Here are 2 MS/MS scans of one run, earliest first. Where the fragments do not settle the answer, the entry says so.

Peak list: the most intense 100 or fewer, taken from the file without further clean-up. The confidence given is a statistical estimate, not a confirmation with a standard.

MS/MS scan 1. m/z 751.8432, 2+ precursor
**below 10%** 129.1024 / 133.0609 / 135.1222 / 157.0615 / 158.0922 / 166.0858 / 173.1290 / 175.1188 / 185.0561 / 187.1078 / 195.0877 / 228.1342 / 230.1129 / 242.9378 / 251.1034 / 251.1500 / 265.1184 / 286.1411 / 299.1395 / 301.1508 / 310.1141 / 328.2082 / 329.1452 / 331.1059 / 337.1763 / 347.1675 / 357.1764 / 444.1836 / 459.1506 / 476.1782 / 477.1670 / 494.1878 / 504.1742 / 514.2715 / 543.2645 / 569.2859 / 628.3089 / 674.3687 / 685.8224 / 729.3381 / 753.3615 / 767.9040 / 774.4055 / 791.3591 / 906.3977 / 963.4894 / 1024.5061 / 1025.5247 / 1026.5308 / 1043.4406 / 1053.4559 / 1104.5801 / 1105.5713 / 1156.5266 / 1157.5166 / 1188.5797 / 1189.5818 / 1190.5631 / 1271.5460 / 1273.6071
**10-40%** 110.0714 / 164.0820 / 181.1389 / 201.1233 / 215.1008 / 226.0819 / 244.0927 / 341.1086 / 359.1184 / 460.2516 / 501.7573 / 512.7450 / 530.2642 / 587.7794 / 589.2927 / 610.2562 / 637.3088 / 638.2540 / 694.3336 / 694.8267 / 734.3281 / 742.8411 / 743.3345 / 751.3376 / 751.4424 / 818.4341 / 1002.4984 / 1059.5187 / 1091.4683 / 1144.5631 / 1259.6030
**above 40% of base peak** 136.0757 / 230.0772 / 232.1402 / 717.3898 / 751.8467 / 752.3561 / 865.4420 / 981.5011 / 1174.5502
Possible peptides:
1. N(+0.98)NVDGHLYELDGR: 50%
2. NN(+0.98)VDGHLYELDGR: 40%
The site of the modification is ambiguous.
Source protein: Ubiquitin carboxyl-terminal hydrolase isozyme L1 (UCHL1, P09936)
Peak labels under the best match: 110.07 is immonium H; 136.08 is immonium Y; 158.09 is y1-NH3+; 175.12 is y1+; 187.11 is int. VD-CO; 195.09 is int. GH; 215.10 is int. VD; 230.08 is b2+; 232.14 is y2+; 251.15 is int. HL; 286.14 is int. LDG; 301.15 is a3+; 310.11 is int. DGH; 329.15 is b3+; 347.17 is y3+; 460.25 is y4+; 501.76 is y8++; 530.26 is y9++; 587.78 is y10++; 589.29 is y5+; 610.26 is a6+; 628.31 is y11-H2O++; 637.31 is y11++; 638.25 is b6+; 685.82 is y12-NH3++; 694.33 is y12++; 742.84 is prec-H2O++; 743.33 is prec-NH3++; 751.85 is prec++; 865.44 is y7+; 1002.50 is y8+; 1043.44 is b9+; 1059.52 is y9+; 1156.53 is b10+; 1174.55 is y10+; 1271.55 is b11+; 1273.61 is y11+

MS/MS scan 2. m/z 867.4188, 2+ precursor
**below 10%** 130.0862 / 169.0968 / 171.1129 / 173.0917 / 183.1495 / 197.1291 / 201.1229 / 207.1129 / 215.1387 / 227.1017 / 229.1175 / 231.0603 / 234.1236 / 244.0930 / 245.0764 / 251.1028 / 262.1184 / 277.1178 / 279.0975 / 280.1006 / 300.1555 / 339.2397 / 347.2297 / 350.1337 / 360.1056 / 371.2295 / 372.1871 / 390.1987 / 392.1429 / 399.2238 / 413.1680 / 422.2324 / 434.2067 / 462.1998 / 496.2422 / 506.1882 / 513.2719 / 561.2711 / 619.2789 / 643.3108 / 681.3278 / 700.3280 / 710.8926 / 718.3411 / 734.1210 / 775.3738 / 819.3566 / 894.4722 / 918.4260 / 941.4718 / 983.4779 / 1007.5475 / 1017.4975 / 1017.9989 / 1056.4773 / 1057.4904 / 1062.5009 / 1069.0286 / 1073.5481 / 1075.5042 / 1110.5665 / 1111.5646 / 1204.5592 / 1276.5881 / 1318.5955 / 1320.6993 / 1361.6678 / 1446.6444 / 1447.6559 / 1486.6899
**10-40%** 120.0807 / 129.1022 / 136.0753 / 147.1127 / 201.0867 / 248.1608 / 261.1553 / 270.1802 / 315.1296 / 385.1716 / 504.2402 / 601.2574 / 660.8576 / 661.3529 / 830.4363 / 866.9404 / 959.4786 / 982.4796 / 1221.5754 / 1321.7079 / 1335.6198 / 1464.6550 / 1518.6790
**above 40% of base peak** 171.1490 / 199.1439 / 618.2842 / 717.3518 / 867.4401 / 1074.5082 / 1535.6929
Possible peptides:
1. VVAENFDEIVNNENK: 99%
Modifications: none | Source protein: Protein disulfide-isomerase A3 (PDIA3, P30101) | Order taken from the database: none
Peak labels: 120.08 is immonium F; 129.10 is y1-H2O+; 130.09 is y1-NH3+; 147.11 is y1+; 171.11 is int. VA; 171.15 is a2+; 173.09 is int. AE-CO; 199.14 is b2+; 201.09 is int. AE; 234.12 is int. NF-CO; 244.09 is int. EN; 245.08 is int. DE; 261.16 is y2+; 262.12 is int. NF; 270.18 is b3+; 300.16 is int. VAE; 315.13 is int. AEN; 371.23 is a4+; 372.19 is y3-H2O+; 390.20 is y3+; 392.14 is int. FDE; 399.22 is b4+; 462.20 is int. AENF; 496.24 is b5-NH3+; 504.24 is y4+; 506.19 is int. ENFD; 513.27 is b5+; 601.26 is y5-NH3+; 618.28 is y5+; 643.31 is b6-NH3+; 700.33 is y6-NH3+; 717.35 is y6+; 830.44 is y7+; 941.47 is y8-H2O+; 959.48 is y8+; 1017.50 is b9+; 1074.51 is y9+; 1075.50 is y9+ isotope; 1204.56 is y10-NH3+; 1221.58 is y10+; 1318.60 is y11-NH3+; 1335.62 is y11+; 1446.64 is y12-H2O+; 1464.66 is y12+; 1518.68 is y13-NH3+; 1535.69 is y13+

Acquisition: Biological source: Homo sapiens. The fragments were produced by HCD.